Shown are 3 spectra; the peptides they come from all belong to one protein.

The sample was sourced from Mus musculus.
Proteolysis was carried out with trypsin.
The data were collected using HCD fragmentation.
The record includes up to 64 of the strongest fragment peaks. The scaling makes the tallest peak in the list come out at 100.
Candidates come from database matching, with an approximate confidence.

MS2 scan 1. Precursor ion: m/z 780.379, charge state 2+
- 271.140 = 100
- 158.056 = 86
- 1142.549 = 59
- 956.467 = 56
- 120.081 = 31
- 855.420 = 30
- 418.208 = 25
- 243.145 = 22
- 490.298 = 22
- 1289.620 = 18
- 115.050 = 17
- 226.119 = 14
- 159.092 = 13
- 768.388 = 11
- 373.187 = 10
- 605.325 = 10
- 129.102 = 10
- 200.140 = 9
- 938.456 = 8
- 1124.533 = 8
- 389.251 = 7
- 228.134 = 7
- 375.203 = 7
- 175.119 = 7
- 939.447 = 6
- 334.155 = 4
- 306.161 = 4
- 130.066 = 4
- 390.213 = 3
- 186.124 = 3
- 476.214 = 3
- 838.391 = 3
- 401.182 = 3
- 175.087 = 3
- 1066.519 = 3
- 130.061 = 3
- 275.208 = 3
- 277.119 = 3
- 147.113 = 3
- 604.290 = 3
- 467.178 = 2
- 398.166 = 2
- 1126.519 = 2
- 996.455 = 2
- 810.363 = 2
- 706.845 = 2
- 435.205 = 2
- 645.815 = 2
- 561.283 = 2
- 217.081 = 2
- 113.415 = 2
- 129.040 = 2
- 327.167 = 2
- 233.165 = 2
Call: [+43.0058]-NLFWTSYDTNKK
Assignment confidence: strong
Ion assignments: 120.081 imm. F, 129.102 y1-H2O+, 130.061 a1+, 147.113 y1+, 158.056 b1+, 159.092 imm. W, 217.081 DT internal, 243.145 a2+, 271.140 b2+, 275.208 y2+, 306.161 FW-CO internal, 334.155 FW internal, 389.251 y3+, 390.213 a3+, 401.182 b3-NH3+, 418.208 b3+, 435.205 FWT internal, 467.178 TSYD internal, 490.298 y4+, 604.290 b4+, 605.325 y5+, 768.388 y6+, 838.391 y7-NH3+, 855.420 y7+, 938.456 y8-H2O+, 939.447 y8-NH3+, 956.467 y8+, 1124.533 y9-H2O+, 1142.549 y9+, 1289.620 y10+

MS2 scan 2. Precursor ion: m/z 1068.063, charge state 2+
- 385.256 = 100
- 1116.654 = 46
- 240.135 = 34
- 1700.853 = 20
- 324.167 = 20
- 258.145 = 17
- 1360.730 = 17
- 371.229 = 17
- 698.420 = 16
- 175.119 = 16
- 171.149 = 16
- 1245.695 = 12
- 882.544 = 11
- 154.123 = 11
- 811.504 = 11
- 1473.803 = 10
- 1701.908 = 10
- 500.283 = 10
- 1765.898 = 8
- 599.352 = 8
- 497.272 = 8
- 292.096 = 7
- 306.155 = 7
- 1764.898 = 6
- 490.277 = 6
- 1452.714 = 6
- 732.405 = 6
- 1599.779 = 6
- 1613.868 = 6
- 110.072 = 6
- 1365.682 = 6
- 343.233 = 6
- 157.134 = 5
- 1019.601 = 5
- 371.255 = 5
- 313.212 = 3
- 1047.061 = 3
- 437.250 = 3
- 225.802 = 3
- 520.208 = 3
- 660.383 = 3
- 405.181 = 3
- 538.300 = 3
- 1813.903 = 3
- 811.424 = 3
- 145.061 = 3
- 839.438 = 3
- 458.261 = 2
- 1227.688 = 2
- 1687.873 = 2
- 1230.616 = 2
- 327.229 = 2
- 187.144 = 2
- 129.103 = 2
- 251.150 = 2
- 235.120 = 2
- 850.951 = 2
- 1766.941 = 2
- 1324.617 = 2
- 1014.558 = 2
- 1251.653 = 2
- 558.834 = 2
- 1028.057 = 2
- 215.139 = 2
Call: [+43.0058]-TLISGM[+15.9949]IDEPHAIVVDPLR
Assignment confidence: strong
Ion assignments: 110.072 imm. H, 145.061 b1+, 175.119 y1+, 235.120 PH internal, 240.135 b2-H2O+, 258.145 b2+, 292.096 SGM[+15.9949] internal, 306.155 PHA internal, 343.233 a3+, 371.229 b3+, 385.256 y3+, 405.181 ISGM[+15.9949] internal, 458.261 b4+, 497.272 b5-H2O+, 500.283 y4+, 558.834 y10++, 599.352 y5+, 698.420 y6+, 811.504 y7+, 839.438 y15++, 882.544 y8+, 1019.601 y9+, 1116.654 y10+, 1227.688 y11-H2O+, 1245.695 y11+, 1324.617 b12+, 1360.730 y12+, 1473.803 y13+, 1613.868 y15-CH4SO+, 1764.898 y16+, 1765.898 y16+ isotope

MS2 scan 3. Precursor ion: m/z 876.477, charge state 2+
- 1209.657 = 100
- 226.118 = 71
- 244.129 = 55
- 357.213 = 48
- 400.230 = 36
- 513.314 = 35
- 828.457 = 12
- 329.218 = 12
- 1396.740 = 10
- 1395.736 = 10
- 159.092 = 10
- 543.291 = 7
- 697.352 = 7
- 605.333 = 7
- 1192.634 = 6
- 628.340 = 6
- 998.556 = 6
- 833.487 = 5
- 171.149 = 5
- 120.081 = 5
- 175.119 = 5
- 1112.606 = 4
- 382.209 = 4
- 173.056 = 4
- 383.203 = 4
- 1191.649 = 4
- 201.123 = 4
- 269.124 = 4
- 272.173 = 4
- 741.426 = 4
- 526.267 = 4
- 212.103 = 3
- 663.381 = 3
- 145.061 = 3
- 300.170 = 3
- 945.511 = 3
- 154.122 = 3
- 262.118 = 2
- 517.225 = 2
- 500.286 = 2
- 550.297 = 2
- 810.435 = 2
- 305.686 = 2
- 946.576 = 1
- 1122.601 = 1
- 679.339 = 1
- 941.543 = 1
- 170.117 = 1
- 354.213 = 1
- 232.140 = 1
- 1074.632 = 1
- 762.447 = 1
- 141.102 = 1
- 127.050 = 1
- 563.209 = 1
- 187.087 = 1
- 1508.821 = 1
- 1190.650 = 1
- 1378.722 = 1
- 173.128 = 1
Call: [+43.0058]-TVLWPNGLSLDIPAGR
Assignment confidence: strong
Ion assignments: 145.061 b1+, 159.092 imm. W, 173.128 LS-CO internal, 175.119 y1+, 201.123 LS internal, 212.103 PN internal, 226.118 b2-H2O+, 232.140 y2+, 244.129 b2+, 269.124 PNG internal, 272.173 LW-CO internal, 300.170 LW internal, 329.218 a3+, 357.213 b3+, 382.209 PNGL internal, 383.203 y4-NH3+, 400.230 y4+, 513.314 y5+, 543.291 b4+, 605.333 y12++, 628.340 y6+, 741.426 y7+, 828.457 y8+, 941.543 y9+, 998.556 y10+, 1112.606 y11+, 1191.649 y12-H2O+, 1192.634 y12-NH3+, 1209.657 y12+, 1378.722 y13-NH3+, 1395.736 y13+, 1396.740 y13+ isotope, 1508.821 y14+

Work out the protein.
Prolow-density lipoprotein receptor-related protein 1 (Lrp1, Q91ZX7).